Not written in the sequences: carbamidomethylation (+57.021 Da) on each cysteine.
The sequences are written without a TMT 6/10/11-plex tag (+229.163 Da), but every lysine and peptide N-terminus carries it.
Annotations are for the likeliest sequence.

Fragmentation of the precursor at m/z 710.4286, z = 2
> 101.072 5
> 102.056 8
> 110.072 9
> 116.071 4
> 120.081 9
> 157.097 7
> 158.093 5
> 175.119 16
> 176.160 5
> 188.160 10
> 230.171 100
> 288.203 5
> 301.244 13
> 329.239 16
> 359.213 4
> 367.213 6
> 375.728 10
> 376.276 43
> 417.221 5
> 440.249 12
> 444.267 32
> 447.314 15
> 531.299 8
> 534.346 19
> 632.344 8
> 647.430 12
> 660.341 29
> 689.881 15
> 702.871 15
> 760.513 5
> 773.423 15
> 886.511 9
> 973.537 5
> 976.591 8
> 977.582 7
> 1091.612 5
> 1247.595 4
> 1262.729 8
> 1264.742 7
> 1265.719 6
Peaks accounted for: y1 (376.276) | y2 (447.314) | y3 (534.346) | y4 (647.430) | y5 (760.513) | y7 (976.591) | y8 (1091.612) | b1 (329.239) | b2 (444.267) | b3 (531.299) | b4 (660.341) | b5 (773.423) | b6 (886.511) | b7 (973.537) | a1 (301.244) | a4 (632.344) | E immonium (102.056) | whole tag (230.171)
Candidates, best first:
1. VDSEILSAK (confidence 99%)
Mods: only the fixed ones
Elemental formula: C57[13C]8H112N12[15N]2O20
Calculated mass: 1418.8386 Da
Protein match: MMS19 nucleotide excision repair protein homolog (Mms19, Q9D071)
Protein's organism: Mus musculus
Neutral mass: 1418.843 Da

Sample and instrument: The sample derives from Mus musculus. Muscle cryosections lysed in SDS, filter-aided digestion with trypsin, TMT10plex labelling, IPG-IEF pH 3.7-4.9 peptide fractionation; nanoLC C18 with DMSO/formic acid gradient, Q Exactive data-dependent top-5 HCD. Conditions of this sample: strain: C57BL/6 background; material: tibialis anterior muscle; health: mixed: healthy and Duchenne muscular dystrophy models; time: 80 weeks of age; multiplexed genotypes: wild type, mdx, mdx52 (3 mice each); fraction: IEF fraction 37. The proteins had been digested by trypsin. Fragmentation: HCD; instrument: Q Exactive.